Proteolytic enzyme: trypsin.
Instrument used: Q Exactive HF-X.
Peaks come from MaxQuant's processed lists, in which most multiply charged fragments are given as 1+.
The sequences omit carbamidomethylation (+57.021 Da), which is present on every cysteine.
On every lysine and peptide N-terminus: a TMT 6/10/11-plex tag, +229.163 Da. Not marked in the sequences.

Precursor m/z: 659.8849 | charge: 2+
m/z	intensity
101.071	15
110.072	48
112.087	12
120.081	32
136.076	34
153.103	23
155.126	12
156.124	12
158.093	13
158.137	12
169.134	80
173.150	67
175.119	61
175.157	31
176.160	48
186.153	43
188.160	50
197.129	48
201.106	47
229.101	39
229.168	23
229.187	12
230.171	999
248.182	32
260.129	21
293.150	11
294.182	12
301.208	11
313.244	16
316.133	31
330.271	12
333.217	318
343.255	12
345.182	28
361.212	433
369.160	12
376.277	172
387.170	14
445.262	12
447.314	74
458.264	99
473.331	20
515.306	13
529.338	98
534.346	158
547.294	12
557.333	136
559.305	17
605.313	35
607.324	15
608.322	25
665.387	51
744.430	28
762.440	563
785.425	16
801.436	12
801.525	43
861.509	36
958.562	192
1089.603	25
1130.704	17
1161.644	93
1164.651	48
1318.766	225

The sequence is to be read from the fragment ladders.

The precursor, m/z 659.8849 with charge state 2+, has neutral mass 1317.755 Da.

Take water plus a proton (19.018) as the start and read the y series from the C-terminus:
y1 376.277: +357.259 = K(+229.16)
y2 447.314: +71.037 = A
y3 534.346: +87.032 = S
y4 665.387: +131.041 = M
y5 762.440: +97.053 = P
y6 861.509: +99.069 = V
y7 958.562: +97.053 = P
Step from the final y ion to the whole peptide (MH+): 360.20 = M with the terminal +229.16

b series, N-terminal residue first, counted from a proton (1.007):
b1 361.212: +360.205 = M with the terminal +229.16
b2 458.264: +97.052 = P
b3 557.333: +99.069 = V
b5 785.425: +228.092 = a gap that could be D + L/I, or E + V, or M + P, or N + N
Delta (MH+ - H2O - last b): 515.33 = a gap, not read here

The matched peptide is MPVPMSAK, calculated mass 1317.755 Da.

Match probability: 99%
What each peak is: [(230.171, "cleaved tag"), (762.440, "y5"), (361.212, "b1"), (333.217, "a1"), (1318.766, "precursor"), (958.562, "y7"), (376.277, "y1"), (534.346, "y3"), (557.333, "b3"), (458.264, "b2"), (529.338, "a3"), (169.134, "internal PV-CO"), (447.314, "y2"), (665.387, "y4"), (197.129, "internal PV"), (201.106, "internal PM-CO"), (229.101, "internal PM"), (861.509, "y6"), (316.133, "internal PMS"), (744.430, "y5-H2O"), (785.425, "b5"), (387.170, "internal PMSA"), (294.182, "internal PVP")]